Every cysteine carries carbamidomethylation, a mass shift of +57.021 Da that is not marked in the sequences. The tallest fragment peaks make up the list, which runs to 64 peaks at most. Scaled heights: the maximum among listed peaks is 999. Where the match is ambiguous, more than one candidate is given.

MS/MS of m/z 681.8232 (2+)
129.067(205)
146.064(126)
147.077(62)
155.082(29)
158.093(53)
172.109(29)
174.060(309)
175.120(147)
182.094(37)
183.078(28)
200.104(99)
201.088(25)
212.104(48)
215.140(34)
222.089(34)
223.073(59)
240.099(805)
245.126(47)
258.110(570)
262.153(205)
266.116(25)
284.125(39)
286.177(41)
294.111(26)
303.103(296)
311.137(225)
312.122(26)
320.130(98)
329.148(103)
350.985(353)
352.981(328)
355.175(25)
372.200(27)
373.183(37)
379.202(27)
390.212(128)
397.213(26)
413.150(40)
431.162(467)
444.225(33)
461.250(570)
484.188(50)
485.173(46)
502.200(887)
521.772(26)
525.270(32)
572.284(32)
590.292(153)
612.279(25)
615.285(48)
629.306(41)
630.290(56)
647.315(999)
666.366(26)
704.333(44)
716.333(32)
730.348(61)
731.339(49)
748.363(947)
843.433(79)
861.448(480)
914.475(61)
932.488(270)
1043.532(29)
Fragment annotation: 175.120 y(1) +R, 262.153 y(2) +S, 390.212 y(3) +Q, 461.250 y(4) +A, 590.292 y(5) +E, 647.315 y(6) +G, 748.363 y(7) +T, 861.448 y(8) +L, 932.488 y(9) +A, 174.060 b(1) +(+42.01)-M, 303.103 b(2) +E, 431.162 b(3) +Q, 502.200 b(4) +A, 615.285 b(5) +L, 716.333 b(6) +T, 158.093 y(1)-NH3, 245.126 y(2)-NH3, 372.200 y(3)-H2O, 373.183 y(3)-NH3, 444.225 y(4)-NH3, 572.284 y(5)-H2O, 629.306 y(6)-H2O, 630.290 y(6)-NH3, 730.348 y(7)-H2O, 731.339 y(7)-NH3, 843.433 y(8)-H2O, 914.475 y(9)-H2O, 521.772 y(10)-H2O++, 413.150 b(3)-H2O, 484.188 b(4)-H2O, 485.173 b(4)-NH3, 146.064 a(1), 172.109 QA-CO internal, 183.078 EA-H2O internal, 200.104 QA internal, 201.088 EA internal, 215.140 LT internal, 240.099 EQ-H2O internal, 258.110 EQ internal, 286.177 ALT internal, 311.137 EQA-H2O internal, 329.148 EQA internal
Hits:
1. (+42.01)-MEQALTGEAQSR - 0.99
Mods: acetylation on the N-terminus
Formula: C54H91N17O22S
Bond coverage: 11 of 11
Protein match: Testis-specific H1 histone (H1-7, Q75WM6)
Protein positions: 1-12

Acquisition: Sample source (organism): Homo sapiens. Digestion protease: trypsin. The peptide ions were fragmented by HCD.